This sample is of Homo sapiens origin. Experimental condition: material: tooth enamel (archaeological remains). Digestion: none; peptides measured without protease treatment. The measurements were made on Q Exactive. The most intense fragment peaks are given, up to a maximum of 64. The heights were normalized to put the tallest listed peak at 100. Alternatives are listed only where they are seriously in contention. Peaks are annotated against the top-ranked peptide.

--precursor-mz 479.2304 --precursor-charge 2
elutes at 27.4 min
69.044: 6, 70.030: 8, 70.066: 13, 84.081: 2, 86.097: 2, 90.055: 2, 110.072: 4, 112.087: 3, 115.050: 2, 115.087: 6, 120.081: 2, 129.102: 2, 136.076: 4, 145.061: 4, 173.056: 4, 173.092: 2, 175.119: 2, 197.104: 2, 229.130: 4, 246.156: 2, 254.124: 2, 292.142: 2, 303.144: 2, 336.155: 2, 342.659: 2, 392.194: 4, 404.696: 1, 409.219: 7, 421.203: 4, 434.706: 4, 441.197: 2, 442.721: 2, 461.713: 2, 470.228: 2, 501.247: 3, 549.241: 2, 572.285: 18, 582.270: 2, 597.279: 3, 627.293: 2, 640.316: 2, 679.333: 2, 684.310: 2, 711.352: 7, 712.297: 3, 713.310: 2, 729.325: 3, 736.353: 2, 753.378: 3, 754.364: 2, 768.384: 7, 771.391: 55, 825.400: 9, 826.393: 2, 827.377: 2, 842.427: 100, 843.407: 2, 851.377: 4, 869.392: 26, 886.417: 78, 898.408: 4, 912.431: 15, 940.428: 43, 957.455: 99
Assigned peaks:
* 90.055 = y1+
* 112.087 = Imm-R-NH3
* 136.076 = Imm-Y
* 145.061 = a2+
* 173.056 = b2+
* 229.130 = y2-NH3+
* 246.156 = y2+
* 392.194 = y3-NH3+
* 409.219 = y3+
* 434.706 = b7++
* 470.228 = precursor-H2O++
* 549.241 = b5+
* 572.285 = y4+
* 711.352 = y5-NH3+
* 768.384 = y6-NH3+
* 825.400 = y7-NH3+
* 842.427 = y7+
* 851.377 = b7-NH3+
* 957.455 = precursor+
Candidate peptides: {"DGGRYYRA": 0.99}
Mods: none; Mass error: -0.2 ppm; Matched intensity: 47%; Bond coverage: 6 of 7; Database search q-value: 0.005; Organism: Homo sapiens; Precursor neutral mass: 956.446 Da; Order not fixed by the main ion series: G3-R4